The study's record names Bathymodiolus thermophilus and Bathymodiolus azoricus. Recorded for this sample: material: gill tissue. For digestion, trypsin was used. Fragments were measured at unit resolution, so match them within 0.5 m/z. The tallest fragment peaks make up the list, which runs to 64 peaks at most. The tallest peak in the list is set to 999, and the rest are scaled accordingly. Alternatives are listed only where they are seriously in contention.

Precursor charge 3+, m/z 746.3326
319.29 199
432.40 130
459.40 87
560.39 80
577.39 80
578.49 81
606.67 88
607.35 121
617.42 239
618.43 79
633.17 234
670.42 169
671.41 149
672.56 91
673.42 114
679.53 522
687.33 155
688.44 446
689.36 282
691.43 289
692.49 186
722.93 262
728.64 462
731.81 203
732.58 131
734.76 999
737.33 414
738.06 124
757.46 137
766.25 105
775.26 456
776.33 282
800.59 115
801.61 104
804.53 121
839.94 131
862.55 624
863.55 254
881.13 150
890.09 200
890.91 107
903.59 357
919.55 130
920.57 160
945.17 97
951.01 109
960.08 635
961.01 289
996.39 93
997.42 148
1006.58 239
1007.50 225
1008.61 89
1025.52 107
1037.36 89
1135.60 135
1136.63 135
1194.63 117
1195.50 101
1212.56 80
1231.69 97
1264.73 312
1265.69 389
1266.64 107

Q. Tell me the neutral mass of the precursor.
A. 2235.976 Da, obtained as 3 × (m/z − 1.00728).

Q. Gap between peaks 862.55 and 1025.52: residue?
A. The observed gap, 162.97, agrees with the residue mass of tyrosine (Y), 163.06.

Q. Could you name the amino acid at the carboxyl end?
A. It is lysine (K).

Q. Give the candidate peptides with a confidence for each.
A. DSQQTESGYDTYSSANALTAK
Confidence in the match: 99%
Alternative assignments: none in contention

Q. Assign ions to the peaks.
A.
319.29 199 y3
432.40 130 y4
459.40 87 unknown
560.39 80 b5
577.39 80 unknown
578.49 81 unknown
606.67 88 unknown
607.35 121 unknown
617.42 239 y6
618.43 79 y6+i
633.17 234 unknown
670.42 169 y7-H2O
671.41 149 unknown
672.56 91 unknown
673.42 114 unknown
679.53 522 b12-H2O²⁺
687.33 155 unknown
688.44 446 y7
689.36 282 unknown
691.43 289 unknown
692.49 186 unknown
722.93 262 unknown
728.64 462 unknown
731.81 203 b13²⁺ or y14²⁺
732.58 131 unknown
734.76 999 unknown
737.33 414 unknown
738.06 124 unknown
757.46 137 y8-H2O
766.25 105 unknown
775.26 456 b14²⁺ or y15²⁺
776.33 282 unknown
800.59 115 unknown
801.61 104 unknown
804.53 121 unknown
839.94 131 unknown
862.55 624 y9
863.55 254 y9+i
881.13 150 unknown
890.09 200 y17²⁺
890.91 107 unknown
903.59 357 b17²⁺
919.55 130 unknown
920.57 160 unknown
945.17 97 unknown
951.01 109 b18-H2O²⁺
960.08 635 b18²⁺
961.01 289 unknown
996.39 93 b9
997.42 148 unknown
1006.58 239 unknown
1007.50 225 unknown
1008.61 89 unknown
1025.52 107 y10
1037.36 89 unknown
1135.60 135 unknown
1136.63 135 unknown
1194.63 117 unknown
1195.50 101 unknown
1212.56 80 b11
1231.69 97 unknown
1264.73 312 unknown
1265.69 389 unknown
1266.64 107 unknown

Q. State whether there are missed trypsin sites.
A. Missed sites: 0.